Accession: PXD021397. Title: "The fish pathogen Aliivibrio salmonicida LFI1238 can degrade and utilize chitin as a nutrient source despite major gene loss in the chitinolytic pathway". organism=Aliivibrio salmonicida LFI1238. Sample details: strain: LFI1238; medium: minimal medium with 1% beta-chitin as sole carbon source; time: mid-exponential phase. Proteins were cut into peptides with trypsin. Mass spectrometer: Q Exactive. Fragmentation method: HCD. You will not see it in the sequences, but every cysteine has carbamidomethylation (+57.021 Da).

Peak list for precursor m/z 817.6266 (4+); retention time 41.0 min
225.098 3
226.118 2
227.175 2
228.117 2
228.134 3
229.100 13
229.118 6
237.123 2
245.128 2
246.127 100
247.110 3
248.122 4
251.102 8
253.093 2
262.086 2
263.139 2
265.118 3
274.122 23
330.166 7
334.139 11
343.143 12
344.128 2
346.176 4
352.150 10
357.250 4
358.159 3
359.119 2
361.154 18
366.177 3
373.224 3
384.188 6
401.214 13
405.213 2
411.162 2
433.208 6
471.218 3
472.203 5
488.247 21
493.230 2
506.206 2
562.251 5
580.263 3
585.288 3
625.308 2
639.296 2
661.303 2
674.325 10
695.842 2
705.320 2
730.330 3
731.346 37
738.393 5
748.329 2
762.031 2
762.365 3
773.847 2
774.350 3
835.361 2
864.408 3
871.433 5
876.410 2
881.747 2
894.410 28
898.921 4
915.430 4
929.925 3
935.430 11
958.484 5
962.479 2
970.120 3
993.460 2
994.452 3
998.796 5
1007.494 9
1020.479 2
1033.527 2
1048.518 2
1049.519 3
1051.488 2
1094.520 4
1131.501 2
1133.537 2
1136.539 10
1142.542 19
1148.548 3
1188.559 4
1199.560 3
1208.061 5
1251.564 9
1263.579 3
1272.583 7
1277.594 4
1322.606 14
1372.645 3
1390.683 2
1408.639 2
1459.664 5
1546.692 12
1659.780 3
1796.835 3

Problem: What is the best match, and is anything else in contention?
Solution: CLSYTVEMPFKDHISHADELYGWSPER 99%

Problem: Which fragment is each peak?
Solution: 401.21 is y3 +PER, 488.25 is y4 +S, 674.33 is y5 +W, 731.35 is y6 +G, 366.18 is y6++, 894.41 is y7 +Y, 1007.49 is y8 +L, 1136.54 is y9 +E, 1251.56 is y10 +D, 1322.61 is y11 +A, 1459.66 is y12 +H, 730.33 is y12++, 1546.69 is y13 +S, 773.85 is y13++, 1659.78 is y14 +I, 1796.84 is y15 +H, 898.92 is y15++, 1020.48 is y17++ +KD, 1142.54 is y19++ +PF, 762.03 is y19+++, 1208.06 is y20++ +M, 1272.58 is y21++ +E, 881.75 is y22+++ +V, 1372.65 is y23++ +T, 915.43 is y23+++, 998.80 is y25+++ +SY, 274.12 is b2 +CL, 361.15 is b3 +S, 384.19 is y3-NH3, 471.22 is y4-NH3, 1133.54 is y19-H2O++, 1199.56 is y20-NH3++, 1263.58 is y21-H2O++, 343.14 is b3-H2O, 506.21 is b4-H2O, 835.36 is b7-H2O, 246.13 is a2, 225.10 is internal SH, 229.10 is internal MP, 229.12 is internal VE, 237.12 is internal YT-CO, 245.13 is internal PF, 247.11 is internal YT-H2O, 251.10 is internal SY, 253.09 is internal DH, 265.12 is internal YT, 330.17 is internal TVE, 334.14 is internal SYT-H2O, 352.15 is internal SYT, 358.16 is internal DEL, 373.22 is internal PFK, 411.16 is internal SHAD, 493.23 is internal YTVE, 625.31 is internal PFKDH, 738.39 is internal PFKDHI, 762.37 is y19+++ M+1, 774.35 is y13++ M+1

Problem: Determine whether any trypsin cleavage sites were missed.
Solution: 1, after K11.